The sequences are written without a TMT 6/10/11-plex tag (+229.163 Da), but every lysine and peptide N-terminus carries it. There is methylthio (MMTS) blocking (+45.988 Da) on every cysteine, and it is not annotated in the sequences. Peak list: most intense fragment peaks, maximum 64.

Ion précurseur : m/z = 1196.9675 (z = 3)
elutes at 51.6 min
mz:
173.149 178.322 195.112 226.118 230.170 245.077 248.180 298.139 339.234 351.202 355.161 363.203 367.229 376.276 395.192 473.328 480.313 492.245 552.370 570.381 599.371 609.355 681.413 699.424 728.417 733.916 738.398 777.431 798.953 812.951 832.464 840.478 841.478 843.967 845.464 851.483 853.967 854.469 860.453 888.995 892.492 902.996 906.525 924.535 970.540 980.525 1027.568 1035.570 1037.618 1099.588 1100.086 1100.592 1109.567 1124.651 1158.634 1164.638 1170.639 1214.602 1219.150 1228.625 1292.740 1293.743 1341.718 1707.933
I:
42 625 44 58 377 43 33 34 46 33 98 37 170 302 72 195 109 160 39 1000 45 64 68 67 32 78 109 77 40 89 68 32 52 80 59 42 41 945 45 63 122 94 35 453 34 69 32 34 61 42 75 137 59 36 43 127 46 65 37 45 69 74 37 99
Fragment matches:
195.112: internal-PP
226.118: internal-PQ
230.170: intact tag
298.139: internal-PAE
339.234: a1
355.161: internal-PQE
363.203: internal-PPPA
367.229: b1
376.276: y1
395.192: internal-PPAE
473.328: y2
480.313: b2
492.245: internal-PPPAE
552.370: y3-H2O
570.381: y3
609.355: b3
681.413: y4-H2O
699.424: y4
733.916: b8++
738.398: b4
777.431: b9++
812.951: b10++
843.967: y14++
851.483: b5
854.469: b11-H3PO4++
892.492: y15++
902.996: b12-H3PO4++
906.525: y6-H2O
924.535: y6
980.525: b6
1035.570: b15-H3PO4++
1037.618: y7
1100.086: b16-H3PO4++
1100.592: b16-H3PO4++ 13C
1109.567: b7
1124.651: y8
1292.740: y10
1293.743: y10 13C
1707.933: b11-H3PO4
Assignment: HLEELEEKSAT[Phospho]PPPAEPASLPQEPPK (0.99)
Bond coverage: 20 of 25
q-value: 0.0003
Organism: Mus musculus

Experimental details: The sample under study is from Mus musculus. The protease used was trypsin. Measurements were performed with Orbitrap Fusion Lumos as the instrument.